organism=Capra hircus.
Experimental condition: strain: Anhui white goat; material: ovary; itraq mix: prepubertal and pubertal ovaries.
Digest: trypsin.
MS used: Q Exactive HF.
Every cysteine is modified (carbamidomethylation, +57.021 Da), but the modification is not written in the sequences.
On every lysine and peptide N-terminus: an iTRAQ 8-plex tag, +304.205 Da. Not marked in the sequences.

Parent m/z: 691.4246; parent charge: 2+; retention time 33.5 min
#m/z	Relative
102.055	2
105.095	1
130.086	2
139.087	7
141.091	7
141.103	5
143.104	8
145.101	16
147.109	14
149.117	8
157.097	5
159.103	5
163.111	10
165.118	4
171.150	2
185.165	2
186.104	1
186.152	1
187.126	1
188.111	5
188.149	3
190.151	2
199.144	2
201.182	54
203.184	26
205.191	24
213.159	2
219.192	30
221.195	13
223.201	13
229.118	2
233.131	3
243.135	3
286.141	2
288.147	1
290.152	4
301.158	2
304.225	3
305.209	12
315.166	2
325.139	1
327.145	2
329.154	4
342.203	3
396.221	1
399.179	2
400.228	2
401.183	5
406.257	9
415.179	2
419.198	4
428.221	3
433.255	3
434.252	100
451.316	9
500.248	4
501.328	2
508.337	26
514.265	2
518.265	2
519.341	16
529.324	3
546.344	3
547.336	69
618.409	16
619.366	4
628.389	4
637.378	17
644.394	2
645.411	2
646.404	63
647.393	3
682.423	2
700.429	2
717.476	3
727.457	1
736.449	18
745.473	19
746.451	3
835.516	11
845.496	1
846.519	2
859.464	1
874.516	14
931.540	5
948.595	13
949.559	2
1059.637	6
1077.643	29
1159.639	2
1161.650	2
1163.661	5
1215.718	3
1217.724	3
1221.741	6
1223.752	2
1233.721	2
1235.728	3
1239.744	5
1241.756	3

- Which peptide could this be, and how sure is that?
  ELVVEGK
Est. probability: 99%

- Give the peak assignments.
  y1 = 451.316 | y2 = 508.337 | y3 = 637.378 | y4 = 736.449 | y5 = 835.516 | y6 = 948.595 | b1 = 434.252 | b2 = 547.336 | b3 = 646.404 | b4 = 745.473 | b5 = 874.516 | b6 = 931.540 | y3-18 = 619.366 | b2-18 = 529.324 | b3-18 = 628.389 | b4-18 = 727.457 | a1 = 406.257 | a2 = 519.341 | a3 = 618.409 | a4 = 717.476 | a5 = 846.519 | prec-18^2+ = 682.423 | internal VV-28 = 171.150 | internal LV-28 = 185.165 | internal VV = 199.144 | internal LV = 213.159 | internal VE = 229.118 | internal VEG = 286.141 | E immonium = 102.055 | intact tag = 305.209